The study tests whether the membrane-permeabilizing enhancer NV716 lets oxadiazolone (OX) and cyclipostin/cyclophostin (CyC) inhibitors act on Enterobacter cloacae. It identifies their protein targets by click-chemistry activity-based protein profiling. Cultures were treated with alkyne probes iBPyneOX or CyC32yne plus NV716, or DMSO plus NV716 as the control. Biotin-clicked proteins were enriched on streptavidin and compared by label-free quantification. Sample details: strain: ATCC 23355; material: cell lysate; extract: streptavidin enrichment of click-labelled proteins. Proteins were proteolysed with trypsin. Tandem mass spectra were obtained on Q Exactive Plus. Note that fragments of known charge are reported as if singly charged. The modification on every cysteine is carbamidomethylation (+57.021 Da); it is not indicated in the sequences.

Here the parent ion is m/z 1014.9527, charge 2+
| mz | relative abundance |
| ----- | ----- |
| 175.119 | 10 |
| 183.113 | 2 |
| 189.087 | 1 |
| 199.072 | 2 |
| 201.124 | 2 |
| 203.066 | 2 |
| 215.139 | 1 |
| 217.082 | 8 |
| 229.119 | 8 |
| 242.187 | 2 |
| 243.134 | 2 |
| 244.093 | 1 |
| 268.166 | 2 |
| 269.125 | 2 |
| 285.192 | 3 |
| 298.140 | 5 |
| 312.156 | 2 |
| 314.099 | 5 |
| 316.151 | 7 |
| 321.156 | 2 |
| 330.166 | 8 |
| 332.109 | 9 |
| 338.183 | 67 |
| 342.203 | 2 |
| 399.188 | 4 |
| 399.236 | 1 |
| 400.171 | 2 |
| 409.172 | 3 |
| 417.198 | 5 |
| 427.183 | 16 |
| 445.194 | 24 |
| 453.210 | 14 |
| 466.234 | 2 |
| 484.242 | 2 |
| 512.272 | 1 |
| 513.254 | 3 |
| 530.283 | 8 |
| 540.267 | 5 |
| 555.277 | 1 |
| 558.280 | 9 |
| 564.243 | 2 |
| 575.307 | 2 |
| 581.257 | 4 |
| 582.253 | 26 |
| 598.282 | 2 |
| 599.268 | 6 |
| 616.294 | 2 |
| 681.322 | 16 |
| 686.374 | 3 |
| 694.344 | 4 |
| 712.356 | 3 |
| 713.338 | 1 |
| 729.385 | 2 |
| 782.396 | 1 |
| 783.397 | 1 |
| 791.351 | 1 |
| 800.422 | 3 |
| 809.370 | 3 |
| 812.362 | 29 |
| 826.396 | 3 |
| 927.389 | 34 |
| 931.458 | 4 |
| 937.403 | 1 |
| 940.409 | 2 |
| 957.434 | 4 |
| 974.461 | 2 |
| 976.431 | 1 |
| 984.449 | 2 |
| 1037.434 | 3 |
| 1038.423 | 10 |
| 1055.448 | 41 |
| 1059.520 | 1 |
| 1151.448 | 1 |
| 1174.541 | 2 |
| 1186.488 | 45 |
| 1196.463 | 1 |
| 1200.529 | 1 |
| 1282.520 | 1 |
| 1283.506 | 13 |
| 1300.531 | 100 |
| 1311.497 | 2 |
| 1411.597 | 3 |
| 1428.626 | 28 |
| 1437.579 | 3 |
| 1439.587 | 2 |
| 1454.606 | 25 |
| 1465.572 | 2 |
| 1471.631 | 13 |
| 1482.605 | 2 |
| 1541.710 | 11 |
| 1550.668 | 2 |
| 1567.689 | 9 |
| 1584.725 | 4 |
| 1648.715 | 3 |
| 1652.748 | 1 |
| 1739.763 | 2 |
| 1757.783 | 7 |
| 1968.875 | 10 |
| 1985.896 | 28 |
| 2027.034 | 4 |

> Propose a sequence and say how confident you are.
1) LDSELK(carb)NMQDMVEDYR (highly likely)

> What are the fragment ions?
175.119 (y1), 189.087 (SE-CO internal), 199.072 (SE-H2O internal), 201.124 (a2), 203.066 (DS internal), 215.139 (EL-CO internal), 217.082 (SE internal), 229.119 (b2), 243.134 (EL internal), 244.093 (QD internal), 285.192 (LK(carb) internal), 298.140 (b3-H2O), 312.156 (SEL-H2O internal), 314.099 (DSE-H2O internal), 316.151 (b3), 321.156 (y2-NH3), 330.166 (SEL internal), 332.109 (DSE internal), 338.183 (y2), 399.236 (LK(carb)N internal), 417.198 (a4), 427.183 (b4-H2O), 445.194 (b4), 453.210 (y3), 530.283 (a5), 540.267 (b5-H2O), 558.280 (b5), 564.243 (y4-H2O), 582.253 (y4), 681.322 (y5), 712.356 (b6-NH3), 729.385 (b6), 812.362 (y6), 826.396 (b7-NH3), 927.389 (y7), 957.434 (b8-NH3), 974.461 (b8), 1037.434 (y8-H2O), 1038.423 (y8-NH3), 1055.448 (y8), 1186.488 (y9), 1200.529 (b10-NH3), 1282.520 (y10-H2O), 1283.506 (y10-NH3), 1300.531 (y10), 1454.606 (y11-NH3), 1471.631 (y11), 1567.689 (y12-NH3), 1584.725 (y12)

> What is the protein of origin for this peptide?
Keratin, type II cytoskeletal 1 (KRT1, P04264, Homo sapiens), residues 252 to 267.

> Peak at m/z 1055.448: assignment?
The peak at m/z 1055.448 is the ion y8, which here means the last 8 residues (QDMVEDYR), charge 1+.

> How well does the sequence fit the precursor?
Error -1.0 ppm vs. calculated m/z 1014.9537.

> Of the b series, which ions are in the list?
b2, b3, b4, b5, b6 and b8.